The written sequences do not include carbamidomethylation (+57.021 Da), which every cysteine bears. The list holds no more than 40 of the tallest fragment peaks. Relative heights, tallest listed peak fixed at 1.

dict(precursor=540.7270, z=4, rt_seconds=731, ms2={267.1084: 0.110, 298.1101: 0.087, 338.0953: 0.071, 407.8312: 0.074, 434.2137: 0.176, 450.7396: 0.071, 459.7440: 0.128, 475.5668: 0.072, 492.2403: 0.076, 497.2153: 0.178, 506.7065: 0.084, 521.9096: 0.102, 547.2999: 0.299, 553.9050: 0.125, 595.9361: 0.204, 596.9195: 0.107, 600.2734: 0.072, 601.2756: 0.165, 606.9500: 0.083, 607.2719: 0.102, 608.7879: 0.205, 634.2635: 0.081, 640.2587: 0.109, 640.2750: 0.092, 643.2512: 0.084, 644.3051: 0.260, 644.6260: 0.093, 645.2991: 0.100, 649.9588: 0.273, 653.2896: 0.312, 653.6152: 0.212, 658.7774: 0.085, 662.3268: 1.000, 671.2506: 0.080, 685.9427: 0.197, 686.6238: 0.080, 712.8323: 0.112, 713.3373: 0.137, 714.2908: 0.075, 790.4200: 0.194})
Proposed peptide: NEQEHHAGGDS[+79.9663]QKDIMQR (confidence 99%)
Modified residues: phosphorylation on S11
Formula: C82H131N30O35PS
Monoisotopic mass: 2158.8851 Da
From protein: N-acetylgalactosaminyltransferase 7 (GALNT7, Q86SF2)
Position in protein: 93-110
Organism: Homo sapiens
Measured neutral mass: 2158.879 Da
Stretches of unproven order: N1-Q3, H5-S11, M16-R18
Identified fragments: 662.3268 -> y5, 547.2999 -> y4, 644.3051 -> y12-H3PO4++, 608.7879 -> y11-H3PO4++, 790.4200 -> y6, 434.2137 -> y3, 713.3373 -> y13-H3PO4++ isotope, 459.7440 -> y7++, 553.9050 -> y14+++, 712.8323 -> y13-H3PO4++, 267.1084 -> EH internal, 596.9195 -> y15+++, 645.2991 -> y5-NH3, 450.7396 -> y7-H2O++

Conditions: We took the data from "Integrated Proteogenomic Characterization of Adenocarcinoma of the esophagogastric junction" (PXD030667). Derived from Homo sapiens. The enzyme used for digestion was trypsin. Instrument used: autoflex.